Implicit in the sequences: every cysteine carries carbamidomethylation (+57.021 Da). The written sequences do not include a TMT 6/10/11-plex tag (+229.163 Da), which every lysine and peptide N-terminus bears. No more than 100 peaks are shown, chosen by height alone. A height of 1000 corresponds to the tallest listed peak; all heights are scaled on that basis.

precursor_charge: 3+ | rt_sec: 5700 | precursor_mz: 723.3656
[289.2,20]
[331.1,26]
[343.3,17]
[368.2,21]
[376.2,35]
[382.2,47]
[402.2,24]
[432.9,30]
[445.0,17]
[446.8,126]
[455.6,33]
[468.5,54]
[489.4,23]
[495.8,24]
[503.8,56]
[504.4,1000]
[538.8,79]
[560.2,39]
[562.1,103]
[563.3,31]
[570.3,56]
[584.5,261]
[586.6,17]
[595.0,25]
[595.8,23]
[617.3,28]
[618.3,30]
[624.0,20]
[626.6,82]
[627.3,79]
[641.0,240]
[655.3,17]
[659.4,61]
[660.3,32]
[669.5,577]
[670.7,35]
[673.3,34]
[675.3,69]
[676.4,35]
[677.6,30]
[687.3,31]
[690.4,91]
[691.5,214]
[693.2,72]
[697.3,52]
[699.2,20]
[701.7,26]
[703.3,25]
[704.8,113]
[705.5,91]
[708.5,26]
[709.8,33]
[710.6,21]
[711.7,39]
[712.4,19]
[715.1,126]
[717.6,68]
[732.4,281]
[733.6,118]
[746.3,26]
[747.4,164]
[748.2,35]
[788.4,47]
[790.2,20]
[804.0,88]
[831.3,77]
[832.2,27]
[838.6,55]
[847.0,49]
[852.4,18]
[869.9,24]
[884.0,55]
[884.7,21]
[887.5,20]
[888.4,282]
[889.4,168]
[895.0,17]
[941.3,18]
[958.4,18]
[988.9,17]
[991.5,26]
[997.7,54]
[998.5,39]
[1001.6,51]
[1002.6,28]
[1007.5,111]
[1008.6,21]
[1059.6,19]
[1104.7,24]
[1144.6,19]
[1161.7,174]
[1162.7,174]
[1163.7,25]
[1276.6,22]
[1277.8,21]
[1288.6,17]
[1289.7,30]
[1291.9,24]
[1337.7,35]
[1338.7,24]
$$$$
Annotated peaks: y2 (289.2), y3 (402.2), y4 (562.1), y5 (675.3), y6 (732.4), y7 (831.3), y8 (888.4), y9 (1001.6), y10 (1161.7), y11 (1276.6), y12^2 (703.3), b5^2 (446.8), b6 (1007.5), b6^2 (504.4), b7^2 (584.5), b8^2 (641.0), b9 (1337.7), b9^2 (669.5), b11^2 (747.4), b12^2 (804.0), y4+i (563.3), y5+i (676.4), y7+i (832.2), y8+i (889.4), y9+i (1002.6), b6+i (1008.6), y11+i (1277.8), b9+i (1338.7)
Rank 1: RTFEEDCLGVGLCINR (very strong)
Theoretical neutral mass: 2167.0717 Da
Intensity explained: 57%
Bonds covered: 11 of 15
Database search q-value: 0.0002
Protein: Ubiquitinconjugating enzyme subfamily protein (PAPYR_6789, A0ABQ8UK41)
Residues: 212-227
Organism: Paratrimastix pyriformis

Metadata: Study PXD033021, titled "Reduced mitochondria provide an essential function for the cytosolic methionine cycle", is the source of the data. Derived from Paratrimastix pyriformis. Experimental condition: material: cells; tmt channels: differential centrifugation subcellular fractions (LOPIT). Digestion of the proteins employed trypsin. MS/MS on Orbitrap Fusion, fragmentation by CID. MS2 resolution: low (0.5 m/z tolerance).